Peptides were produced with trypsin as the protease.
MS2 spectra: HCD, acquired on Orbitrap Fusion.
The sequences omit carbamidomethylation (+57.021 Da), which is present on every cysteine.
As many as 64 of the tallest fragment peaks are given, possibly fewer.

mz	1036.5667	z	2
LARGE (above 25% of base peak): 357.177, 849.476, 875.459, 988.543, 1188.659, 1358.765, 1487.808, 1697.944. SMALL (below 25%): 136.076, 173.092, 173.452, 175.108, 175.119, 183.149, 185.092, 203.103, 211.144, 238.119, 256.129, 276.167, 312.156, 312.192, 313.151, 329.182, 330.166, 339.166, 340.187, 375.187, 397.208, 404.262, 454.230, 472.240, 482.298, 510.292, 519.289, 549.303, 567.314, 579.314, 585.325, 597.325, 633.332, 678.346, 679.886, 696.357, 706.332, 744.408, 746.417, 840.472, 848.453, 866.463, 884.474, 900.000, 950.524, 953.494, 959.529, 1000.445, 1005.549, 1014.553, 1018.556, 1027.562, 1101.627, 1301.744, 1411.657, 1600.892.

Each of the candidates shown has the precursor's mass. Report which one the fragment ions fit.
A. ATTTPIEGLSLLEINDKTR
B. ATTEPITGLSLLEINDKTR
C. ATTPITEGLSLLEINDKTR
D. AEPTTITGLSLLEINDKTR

A, sequence ATTTPIEGLSLLEINDKTR. The b and y ion matches total 25 for A, 17 for B, 20 for C and 14 for D.

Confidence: very high
Annotation:
* 173.092 = b2
* 175.108 = TT-28 internal
* 175.119 = y1
* 183.149 = PI-28 internal
* 185.092 = TT-18 internal
* 203.103 = TT internal
* 211.144 = PI internal
* 256.129 = b3-18
* 276.167 = y2
* 312.192 = TPI internal
* 340.187 = PIE internal
* 357.177 = b4-18
* 375.187 = b4
* 397.208 = PIEG internal
* 404.262 = y3
* 454.230 = b5-18
* 472.240 = b5
* 510.292 = PIEGL internal
* 519.289 = y4
* 567.314 = b6-18
* 585.325 = b6
* 597.325 = PIEGLS internal
* 633.332 = y5
* 679.886 = y12^2
* 696.357 = b7-18
* 744.408 = y13^2
* 746.417 = y6
* 840.472 = y15-18^2
* 849.476 = y15^2
* 866.463 = b9-18
* 875.459 = y7
* 884.474 = b9
* 900.000 = y16^2
* 950.524 = y17^2
* 953.494 = b10-18
* 988.543 = y8
* 1027.562 = precursor-18^2
* 1101.627 = y9
* 1188.659 = y10
* 1301.744 = y11
* 1358.765 = y12
* 1487.808 = y13
* 1600.892 = y14
* 1697.944 = y15